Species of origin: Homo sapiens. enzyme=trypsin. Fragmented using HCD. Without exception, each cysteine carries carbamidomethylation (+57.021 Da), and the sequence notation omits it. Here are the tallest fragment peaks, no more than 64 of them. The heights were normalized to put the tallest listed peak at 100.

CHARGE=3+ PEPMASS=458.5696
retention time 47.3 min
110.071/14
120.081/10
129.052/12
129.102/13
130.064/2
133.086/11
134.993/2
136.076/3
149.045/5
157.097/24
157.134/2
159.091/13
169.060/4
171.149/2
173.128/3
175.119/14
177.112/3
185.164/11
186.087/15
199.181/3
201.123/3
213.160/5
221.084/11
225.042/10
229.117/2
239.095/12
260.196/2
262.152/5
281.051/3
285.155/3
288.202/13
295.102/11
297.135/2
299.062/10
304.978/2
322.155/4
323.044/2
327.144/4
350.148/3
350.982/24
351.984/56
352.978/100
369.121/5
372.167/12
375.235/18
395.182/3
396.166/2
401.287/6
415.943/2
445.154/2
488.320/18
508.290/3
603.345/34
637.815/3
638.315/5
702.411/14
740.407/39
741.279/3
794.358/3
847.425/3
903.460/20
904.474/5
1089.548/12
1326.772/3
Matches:
1. VGQWYHDILSR (99%)
Calculated mass: 1372.6888 Da
Mass error: -1.3 ppm
Source protein: Pseudouridylate synthase PUS7L (PUS7L, Q9H0K6)
Species: Homo sapiens
Order not fixed by the main ion series: none
Assigned peaks:
110.071/14 "imm. H"
120.081/10 "?"
129.052/12 "?"
129.102/13 "a2"
130.064/2 "?"
133.086/11 "?"
134.993/2 "?"
136.076/3 "imm. Y"
149.045/5 "?"
157.097/24 "b2"
157.134/2 "?"
159.091/13 "imm. W"
169.060/4 "?"
171.149/2 "?"
173.128/3 "?"
175.119/14 "y1"
177.112/3 "?"
185.164/11 "?"
186.087/15 "?"
199.181/3 "?"
201.123/3 "?"
213.160/5 "?"
221.084/11 "?"
225.042/10 "?"
229.117/2 "?"
239.095/12 "?"
260.196/2 "?"
262.152/5 "y2"
281.051/3 "?"
285.155/3 "b3"
288.202/13 "?"
295.102/11 "?"
297.135/2 "?"
299.062/10 "?"
304.978/2 "?"
322.155/4 "?"
323.044/2 "?"
327.144/4 "?"
350.148/3 "?"
350.982/24 "?"
351.984/56 "?"
352.978/100 "?"
369.121/5 "?"
372.167/12 "int GQW"
375.235/18 "y3"
395.182/3 "?"
396.166/2 "?"
401.287/6 "?"
415.943/2 "?"
445.154/2 "?"
488.320/18 "y4"
508.290/3 "?"
603.345/34 "y5"
637.815/3 "y10 2+"
638.315/5 "?"
702.411/14 "?"
740.407/39 "y6"
741.279/3 "?"
794.358/3 "?"
847.425/3 "?"
903.460/20 "y7"
904.474/5 "?"
1089.548/12 "y8"
1326.772/3 "?"